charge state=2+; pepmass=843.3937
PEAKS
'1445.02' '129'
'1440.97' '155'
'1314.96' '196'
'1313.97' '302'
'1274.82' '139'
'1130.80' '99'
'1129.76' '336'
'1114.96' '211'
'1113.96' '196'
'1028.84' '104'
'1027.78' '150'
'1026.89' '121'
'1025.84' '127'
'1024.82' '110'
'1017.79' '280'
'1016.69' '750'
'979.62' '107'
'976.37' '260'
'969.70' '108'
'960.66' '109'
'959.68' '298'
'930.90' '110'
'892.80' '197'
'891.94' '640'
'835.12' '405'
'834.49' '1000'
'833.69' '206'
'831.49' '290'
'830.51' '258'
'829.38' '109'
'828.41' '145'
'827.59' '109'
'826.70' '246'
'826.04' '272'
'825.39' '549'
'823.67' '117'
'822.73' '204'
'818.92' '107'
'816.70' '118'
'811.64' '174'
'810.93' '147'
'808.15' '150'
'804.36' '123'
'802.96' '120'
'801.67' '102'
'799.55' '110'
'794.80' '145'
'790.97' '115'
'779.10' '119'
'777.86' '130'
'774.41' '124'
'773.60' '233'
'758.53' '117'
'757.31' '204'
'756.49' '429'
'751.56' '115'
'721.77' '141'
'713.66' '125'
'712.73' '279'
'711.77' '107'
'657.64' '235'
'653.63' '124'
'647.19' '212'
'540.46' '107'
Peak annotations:
  773.60 y6+
  959.68 y8+ +GE
  1016.69 y9+ +G
  1129.76 y10+ +L
  1445.02 y13+ +ADE
  653.63 b6-NH3+
  1274.82 b12-NH3+
  540.46 b5-NH3+ or y4-H2O+
  756.49 y6-NH3+ or a8+
  834.49 precursor-H2O++
  774.41 y6+ isotope
  960.66 y8+ isotope
  1017.79 y9+ isotope
  1130.80 y10+ isotope
Shortlist:
1. QLADELGGETNYGYR, probability 90%
Mods: none
Elemental formula: C72H108N20O27
Calculated mass: 1684.7693 Da
Mass error: +2.1 ppm
Share of listed intensity explained: 31%
Order taken from the database: Q1-L2, A3-E5, G8-E9, T10-R15

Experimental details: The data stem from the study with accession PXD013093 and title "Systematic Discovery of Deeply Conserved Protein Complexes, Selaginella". In terms of species, the sample is from Selaginella moellendorffii. Conditions of this sample: run type: fraction series; material: green tissue; extract: native protein extract, size exclusion chromatography; fraction: SEC fraction 23. Proteins were digested with trypsin. The mass spectrometer was Orbitrap Fusion Lumos. Expect fragment mass errors of up to 0.5 m/z.